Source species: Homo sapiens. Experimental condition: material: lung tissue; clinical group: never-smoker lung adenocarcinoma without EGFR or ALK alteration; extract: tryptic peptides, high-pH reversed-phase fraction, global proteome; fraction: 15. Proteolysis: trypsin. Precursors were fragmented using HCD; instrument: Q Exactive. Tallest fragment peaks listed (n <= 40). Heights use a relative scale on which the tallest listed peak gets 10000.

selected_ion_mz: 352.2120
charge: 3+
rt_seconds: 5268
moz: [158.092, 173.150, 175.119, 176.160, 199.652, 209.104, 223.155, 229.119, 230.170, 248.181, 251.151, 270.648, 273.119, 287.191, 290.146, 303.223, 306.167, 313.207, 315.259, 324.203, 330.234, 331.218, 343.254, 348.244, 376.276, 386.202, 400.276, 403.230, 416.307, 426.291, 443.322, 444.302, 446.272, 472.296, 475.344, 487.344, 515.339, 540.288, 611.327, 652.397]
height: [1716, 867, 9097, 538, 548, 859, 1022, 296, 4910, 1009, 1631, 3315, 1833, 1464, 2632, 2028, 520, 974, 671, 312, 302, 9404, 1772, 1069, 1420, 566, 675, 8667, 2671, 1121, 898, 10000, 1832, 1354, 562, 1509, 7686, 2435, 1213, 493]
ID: (tmt)-TIAHLDR (prob. 99%)
Elemental formula: C43[13C]4H80N13[15N]O13 | Mass error: +0.7 ppm | Matched intensity: 82% | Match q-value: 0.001 | Protein: Coatomer subunit beta' (COPB2, P35606) | Protein's organism: Homo sapiens | Precursor neutral mass: 1053.614 Da | Termini: one end was not made by the enzyme
Fragment assignments:
| m/z | ion |
|---|---|
| 444.302 | b2 |
| 331.218 | b1 |
| 175.119 | y1 |
| 403.230 | y3 |
| 515.339 | b3 |
| 230.170 | tag ion |
| 270.648 | y4^2 |
| 416.307 | a2 |
| 290.146 | y2 |
| 540.288 | y4 |
| 303.223 | a1 |
| 273.119 | y2-NH3 |
| 158.092 | y1-NH3 |
| 251.151 | internal HL |
| 487.344 | a3 |
| 611.327 | y5 |
| 426.291 | b2-H2O |
| 223.155 | internal HL-CO |
| 209.104 | internal AH |
| 386.202 | y3-NH3 |
| 306.167 | y5^2 |
| 652.397 | b4 |
| 229.119 | internal LD |